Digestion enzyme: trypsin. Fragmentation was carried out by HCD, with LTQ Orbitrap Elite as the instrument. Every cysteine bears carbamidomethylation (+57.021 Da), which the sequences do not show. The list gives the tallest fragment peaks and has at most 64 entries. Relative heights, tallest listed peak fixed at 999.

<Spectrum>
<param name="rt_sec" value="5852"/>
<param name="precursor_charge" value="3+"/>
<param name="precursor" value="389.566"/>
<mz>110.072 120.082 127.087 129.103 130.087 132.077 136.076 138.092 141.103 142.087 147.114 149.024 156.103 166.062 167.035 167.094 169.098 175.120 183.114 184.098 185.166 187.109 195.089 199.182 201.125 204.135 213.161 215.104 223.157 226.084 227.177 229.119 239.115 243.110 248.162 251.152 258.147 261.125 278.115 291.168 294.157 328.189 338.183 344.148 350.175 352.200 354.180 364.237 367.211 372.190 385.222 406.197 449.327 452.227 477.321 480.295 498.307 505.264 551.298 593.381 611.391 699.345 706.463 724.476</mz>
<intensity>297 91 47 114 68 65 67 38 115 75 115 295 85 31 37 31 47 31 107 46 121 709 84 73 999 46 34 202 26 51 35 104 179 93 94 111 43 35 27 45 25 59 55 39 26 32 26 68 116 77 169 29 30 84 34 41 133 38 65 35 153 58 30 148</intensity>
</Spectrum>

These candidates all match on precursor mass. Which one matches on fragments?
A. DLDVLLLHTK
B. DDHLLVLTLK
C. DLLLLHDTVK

A; DLDVLLLHTK. b and y ions matched: 8 for A, 1 for B and 2 for C.

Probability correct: 0.99
Ions assigned:
147.114	y1 +K
248.162	y2 +T
385.222	y3 +H
498.307	y4 +L
611.391	y5 +L
724.476	y6 +L
229.119	b2 +DL
344.148	b3 +D
129.103	y1-H2O
130.087	y1-NH3
367.211	y3-H2O
480.295	y4-H2O
593.381	y5-H2O
706.463	y6-H2O
201.125	a2
328.189	int LDV
352.200	int LHT
364.237	int LLH
477.321	int LLLH
110.072	imm. H